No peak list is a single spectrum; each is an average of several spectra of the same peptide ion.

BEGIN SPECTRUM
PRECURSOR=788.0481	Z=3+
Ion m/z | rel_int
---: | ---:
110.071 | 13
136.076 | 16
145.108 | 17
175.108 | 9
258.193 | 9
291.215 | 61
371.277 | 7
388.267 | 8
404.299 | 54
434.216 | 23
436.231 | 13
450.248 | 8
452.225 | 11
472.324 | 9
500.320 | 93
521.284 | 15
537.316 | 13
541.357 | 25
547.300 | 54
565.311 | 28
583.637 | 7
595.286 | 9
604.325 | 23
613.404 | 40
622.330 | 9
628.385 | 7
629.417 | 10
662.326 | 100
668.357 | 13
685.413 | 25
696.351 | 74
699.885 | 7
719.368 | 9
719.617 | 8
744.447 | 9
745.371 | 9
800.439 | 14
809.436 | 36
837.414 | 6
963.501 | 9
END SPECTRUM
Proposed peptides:
  [+144.1021]-YGSLMIMTDQDYDGSHIK[+144.1021] - 0.99
Chemical formula: C97[13C]6H160N24[15N]2O33S2
Calculated monoisotopic mass: 2361.1225 Da
Intensity explained: 55%
Backbone bonds with an ion: 11 of 17
Stretches of unproven order: Y1-S3, M7-D11
Interpreted peaks:
mz,ion
110.07,imm. H
136.08,imm. Y
145.11,intact tag
291.22,y1
404.30,y2
434.22,b3-H2O
452.23,b3
537.32,a4
541.36,y3
547.30,b4-H2O
565.31,b4
595.29,y9-NH3 2+
628.39,y4
668.36,a5
685.41,y5
696.35,b5
800.44,y6
809.44,b6
963.50,y7

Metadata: In terms of species, the sample is from Plasmodium falciparum. The fragments were produced by HCD.